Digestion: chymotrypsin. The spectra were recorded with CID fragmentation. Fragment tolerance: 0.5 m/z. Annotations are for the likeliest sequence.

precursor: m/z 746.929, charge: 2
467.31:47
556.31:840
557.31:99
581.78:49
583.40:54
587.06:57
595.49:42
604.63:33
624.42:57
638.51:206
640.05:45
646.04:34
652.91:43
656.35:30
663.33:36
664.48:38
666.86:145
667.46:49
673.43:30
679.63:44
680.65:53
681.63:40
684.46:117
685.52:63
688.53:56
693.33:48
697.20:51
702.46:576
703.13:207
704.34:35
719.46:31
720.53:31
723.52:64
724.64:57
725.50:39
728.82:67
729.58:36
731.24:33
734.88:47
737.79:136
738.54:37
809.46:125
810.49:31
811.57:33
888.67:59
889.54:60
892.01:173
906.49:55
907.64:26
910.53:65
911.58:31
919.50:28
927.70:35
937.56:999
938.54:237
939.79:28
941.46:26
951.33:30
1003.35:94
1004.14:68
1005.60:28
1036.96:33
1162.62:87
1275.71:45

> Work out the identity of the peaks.
b4-NH3 467.31 | y7 556.31 | y7 13C 557.31 | b5 583.40 | b13(2+) 638.51 | a6 656.35 | b14(2+) 666.86 | b6-NH3 667.46 | b6 684.46 | b6 13C 685.52 | b15(2+) 702.46 | b7-H2O 723.52 | p-H2O(2+) 737.79 | y10 809.46 | y11 910.53 | y11 13C 911.58 | b9-H2O 919.50 | b9 937.56 | b9 13C 938.54 | b12 1162.62 | b13 1275.71

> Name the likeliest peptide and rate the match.
  VDIRVTGPVPGALGAA: 99%

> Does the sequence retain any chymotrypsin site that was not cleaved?
Missed cleavages: 1; C-terminal to L13.

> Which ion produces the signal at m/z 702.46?
The ion b15(2+) accounts for m/z 702.46: the first 15 residues (VDIRVTGPVPGALGA), charge 2+.

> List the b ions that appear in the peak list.
b5, b6, b9, b12, b13, b14 and b15.